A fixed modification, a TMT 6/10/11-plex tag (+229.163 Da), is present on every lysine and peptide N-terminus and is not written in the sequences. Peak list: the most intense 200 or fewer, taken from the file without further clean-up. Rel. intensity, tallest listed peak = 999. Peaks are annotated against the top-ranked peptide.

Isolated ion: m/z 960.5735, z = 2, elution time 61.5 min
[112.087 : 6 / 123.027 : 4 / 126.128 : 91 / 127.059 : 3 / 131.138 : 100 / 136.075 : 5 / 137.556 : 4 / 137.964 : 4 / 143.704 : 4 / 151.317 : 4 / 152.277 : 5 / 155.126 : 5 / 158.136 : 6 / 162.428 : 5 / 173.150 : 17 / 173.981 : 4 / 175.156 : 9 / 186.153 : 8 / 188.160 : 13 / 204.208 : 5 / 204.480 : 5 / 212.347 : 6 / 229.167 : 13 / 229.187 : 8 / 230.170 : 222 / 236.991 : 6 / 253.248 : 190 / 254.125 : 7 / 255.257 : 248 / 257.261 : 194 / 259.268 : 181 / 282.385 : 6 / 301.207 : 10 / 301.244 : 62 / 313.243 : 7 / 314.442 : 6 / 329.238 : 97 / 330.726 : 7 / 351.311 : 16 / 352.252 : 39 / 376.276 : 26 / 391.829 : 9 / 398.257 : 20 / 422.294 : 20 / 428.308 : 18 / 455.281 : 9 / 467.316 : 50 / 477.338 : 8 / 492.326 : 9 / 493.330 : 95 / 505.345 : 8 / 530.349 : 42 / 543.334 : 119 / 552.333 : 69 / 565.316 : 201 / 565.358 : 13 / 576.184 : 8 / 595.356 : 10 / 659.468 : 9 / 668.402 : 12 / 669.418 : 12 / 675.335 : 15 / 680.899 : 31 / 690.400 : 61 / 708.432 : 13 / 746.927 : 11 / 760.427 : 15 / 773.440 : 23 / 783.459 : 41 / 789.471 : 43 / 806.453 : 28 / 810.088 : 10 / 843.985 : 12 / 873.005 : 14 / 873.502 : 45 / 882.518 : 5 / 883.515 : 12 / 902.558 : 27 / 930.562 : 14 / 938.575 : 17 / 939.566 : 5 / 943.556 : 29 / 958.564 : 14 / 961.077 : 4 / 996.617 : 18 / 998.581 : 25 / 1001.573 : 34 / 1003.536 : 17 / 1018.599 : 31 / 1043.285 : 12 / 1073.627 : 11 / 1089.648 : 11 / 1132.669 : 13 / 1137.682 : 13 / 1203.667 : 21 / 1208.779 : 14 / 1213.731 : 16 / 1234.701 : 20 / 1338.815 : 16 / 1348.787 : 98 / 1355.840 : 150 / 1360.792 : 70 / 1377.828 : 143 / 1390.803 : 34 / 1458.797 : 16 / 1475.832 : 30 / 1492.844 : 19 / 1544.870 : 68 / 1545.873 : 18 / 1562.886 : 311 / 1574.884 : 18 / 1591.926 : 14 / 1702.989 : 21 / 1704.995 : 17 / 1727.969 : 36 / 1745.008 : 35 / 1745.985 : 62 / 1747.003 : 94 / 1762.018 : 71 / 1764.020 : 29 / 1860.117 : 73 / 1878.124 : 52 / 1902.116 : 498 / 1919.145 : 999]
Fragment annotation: no assignments
Peptide candidates: no reliable match

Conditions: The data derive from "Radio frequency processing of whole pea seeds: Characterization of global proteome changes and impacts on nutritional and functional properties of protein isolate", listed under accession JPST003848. Organism: Lathyrus oleraceus subsp. oleraceus. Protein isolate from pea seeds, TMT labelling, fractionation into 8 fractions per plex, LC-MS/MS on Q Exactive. The protein sample was treated with trypsin for digestion. The peptides were measured on Q Exactive.